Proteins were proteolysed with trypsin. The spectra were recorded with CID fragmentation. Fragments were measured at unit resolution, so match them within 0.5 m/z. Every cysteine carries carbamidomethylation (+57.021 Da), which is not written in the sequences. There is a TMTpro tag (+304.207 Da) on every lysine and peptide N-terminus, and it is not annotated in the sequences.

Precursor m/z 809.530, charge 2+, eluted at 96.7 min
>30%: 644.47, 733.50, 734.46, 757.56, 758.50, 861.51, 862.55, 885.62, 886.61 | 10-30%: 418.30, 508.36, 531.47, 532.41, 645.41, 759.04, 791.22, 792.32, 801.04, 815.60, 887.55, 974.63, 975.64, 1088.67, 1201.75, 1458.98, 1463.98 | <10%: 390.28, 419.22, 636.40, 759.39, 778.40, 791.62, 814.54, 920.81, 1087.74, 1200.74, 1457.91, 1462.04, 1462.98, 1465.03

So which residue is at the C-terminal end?
Lysine, i.e. K.

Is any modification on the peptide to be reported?
The answer is no.

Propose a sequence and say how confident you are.
ILLIQQPGK (90%); alternatively ILLIQPQGK (5%)

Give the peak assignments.
390.28 -> a1, 418.30 -> b1, 419.22 -> b1+i, 508.36 -> y2, 531.47 -> b2, 644.47 -> b3, 733.50 -> y4, 757.56 -> b4, 861.51 -> y5, 885.62 -> b5, 974.63 -> y6, 1087.74 -> y7, 1200.74 -> y8

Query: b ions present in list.
b1, b2, b3, b4 and b5.

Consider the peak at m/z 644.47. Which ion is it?
The identity of the m/z 644.47 peak is b3: the first 3 residues (ILL), charge 1+.

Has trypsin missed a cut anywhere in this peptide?
No missed cleavages.